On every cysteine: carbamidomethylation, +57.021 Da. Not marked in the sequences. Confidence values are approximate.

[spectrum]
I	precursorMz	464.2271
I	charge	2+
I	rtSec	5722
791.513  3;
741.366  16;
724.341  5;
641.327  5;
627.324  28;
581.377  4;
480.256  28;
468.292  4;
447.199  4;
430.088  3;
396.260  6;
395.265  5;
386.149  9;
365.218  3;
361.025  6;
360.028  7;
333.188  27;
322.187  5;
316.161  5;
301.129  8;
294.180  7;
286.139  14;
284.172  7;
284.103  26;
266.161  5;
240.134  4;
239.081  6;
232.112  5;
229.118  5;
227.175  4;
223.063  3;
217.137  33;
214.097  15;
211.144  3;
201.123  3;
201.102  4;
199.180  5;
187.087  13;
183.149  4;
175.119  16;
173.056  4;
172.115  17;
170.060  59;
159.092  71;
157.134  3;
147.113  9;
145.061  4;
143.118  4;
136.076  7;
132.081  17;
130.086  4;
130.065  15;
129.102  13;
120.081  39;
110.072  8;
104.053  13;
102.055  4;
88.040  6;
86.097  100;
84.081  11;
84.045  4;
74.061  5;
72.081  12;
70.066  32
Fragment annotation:
mz,ion
175.119,y1 +R
333.188,y3 +GT
480.256,y4 +F
627.324,y5 +F
741.366,y6 +N
301.129,b2 +WN
316.161,y3-NH3
724.341,y6-NH3
284.103,b2-NH3
74.061,imm(T)
120.081,imm(F)
159.092,imm(W)
Peptide: WNFFGTR (almost certain, 99%)
Modifications: none; Elemental formula: C45H58N12O10; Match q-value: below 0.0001; Neutral mass: 926.440 Da; Stretches of unproven order: G5-T6

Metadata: The sample analysed here came from Dicentrarchus labrax. The sample: material: liver; time: 85 days of feeding. The peptides result from digestion with trypsin. Data acquired on Q Exactive.